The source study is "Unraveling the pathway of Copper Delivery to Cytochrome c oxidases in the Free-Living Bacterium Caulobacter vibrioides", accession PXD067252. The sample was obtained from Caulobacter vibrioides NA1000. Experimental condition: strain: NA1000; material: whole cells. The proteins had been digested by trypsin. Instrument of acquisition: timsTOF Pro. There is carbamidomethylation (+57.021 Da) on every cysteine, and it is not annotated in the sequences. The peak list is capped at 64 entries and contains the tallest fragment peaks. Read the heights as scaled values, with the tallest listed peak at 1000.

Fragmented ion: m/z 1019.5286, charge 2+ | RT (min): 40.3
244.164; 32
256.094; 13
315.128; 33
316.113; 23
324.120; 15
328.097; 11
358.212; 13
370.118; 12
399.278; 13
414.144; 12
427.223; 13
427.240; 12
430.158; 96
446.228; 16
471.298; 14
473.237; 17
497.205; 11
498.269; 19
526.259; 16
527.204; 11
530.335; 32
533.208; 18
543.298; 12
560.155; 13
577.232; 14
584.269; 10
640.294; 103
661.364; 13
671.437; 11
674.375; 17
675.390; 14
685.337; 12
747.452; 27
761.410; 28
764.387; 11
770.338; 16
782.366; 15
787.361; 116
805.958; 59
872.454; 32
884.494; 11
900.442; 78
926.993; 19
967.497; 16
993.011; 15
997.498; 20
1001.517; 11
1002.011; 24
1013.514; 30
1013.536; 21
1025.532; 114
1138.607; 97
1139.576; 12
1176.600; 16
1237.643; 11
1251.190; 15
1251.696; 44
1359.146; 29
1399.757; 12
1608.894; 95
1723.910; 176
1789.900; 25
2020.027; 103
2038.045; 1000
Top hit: NAEDPLFILYTSGSTGKPK - very high, 99%
Formula: C92H144N22O30
Explained intensity: 76%
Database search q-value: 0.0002
Protein: Acetyl-coenzyme A synthetase (acsA, Q9A2I0)
Organism: Caulobacter vibrioides
Observed mass: 2037.043 Da
Order not fixed by the main ion series: N1-A2, G13-S14, T15-K17, P18-K19
Annotation:
244.164,y(2)+
530.335,y(5)+
674.375,y(7)+
761.410,y(8)+
1025.532,y(10)+
1138.607,y(11)+
1251.696,y(12)+
1608.894,y(15)+
1723.910,y(16)+
926.993,y(17)++
315.128,b(3)+
430.158,b(4)+
527.204,b(5)+
640.294,b(6)+
787.361,b(7)+
900.442,b(8)+
1013.536,b(9)+
1176.600,b(10)+
770.338,b(7)-NH3+
872.454,a(8)+
2038.045,precursor+
316.113,internal AED
358.212,internal PLF
471.298,internal PLFI
473.237,internal DPLF